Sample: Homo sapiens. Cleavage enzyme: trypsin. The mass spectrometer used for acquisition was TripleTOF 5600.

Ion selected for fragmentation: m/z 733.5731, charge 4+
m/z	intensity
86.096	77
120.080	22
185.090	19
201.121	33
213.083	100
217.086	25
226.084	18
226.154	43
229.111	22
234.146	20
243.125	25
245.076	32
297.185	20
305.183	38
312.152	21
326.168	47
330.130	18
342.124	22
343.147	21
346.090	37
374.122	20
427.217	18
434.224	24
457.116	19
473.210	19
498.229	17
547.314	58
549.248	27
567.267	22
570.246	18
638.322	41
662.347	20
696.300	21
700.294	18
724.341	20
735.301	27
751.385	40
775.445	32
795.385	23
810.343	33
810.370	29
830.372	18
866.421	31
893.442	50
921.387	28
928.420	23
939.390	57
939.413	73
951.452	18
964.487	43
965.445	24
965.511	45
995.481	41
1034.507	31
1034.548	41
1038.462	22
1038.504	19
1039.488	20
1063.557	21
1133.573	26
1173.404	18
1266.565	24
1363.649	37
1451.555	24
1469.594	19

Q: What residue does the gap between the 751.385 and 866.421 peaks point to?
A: Measured gap 115.036 versus residue mass 115.027: a match to aspartate (D).

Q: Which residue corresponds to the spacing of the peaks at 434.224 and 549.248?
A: Observed 115.024, residue mass 115.027, matched to aspartate (D).

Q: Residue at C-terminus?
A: Lysine, K.

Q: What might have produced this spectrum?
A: APKPEDIDEEDDDVPDLVENFDEASK (99%)

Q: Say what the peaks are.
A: 86.10 Imm-L/I | 939.41 y8 | 638.32 b6 | 995.48 b9 | 751.39 b7 | 305.18 y3 | 346.09 internal DDD | 1363.65 y12 | 866.42 b8 | 810.37 y7 | 921.39 y8-H2O | 549.25 y5 | 735.30 b13^2+ | 1266.57 y11 | 1451.56 b13-H2O | 434.22 y4 | 567.27 y10-H2O^2+ | 120.08 Imm-F | 1038.46 y9 | 374.12 internal DEE | 234.15 y2 | 1469.59 b13 | 330.13 internal DDV | 498.23 b9^2+

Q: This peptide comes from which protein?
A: Transcription factor BTF3 homolog 4 (BTF3L4, Q96K17), residues 129 to 154.

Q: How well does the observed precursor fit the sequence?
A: The m/z calculates to 733.5780, so the error is -6.7 ppm.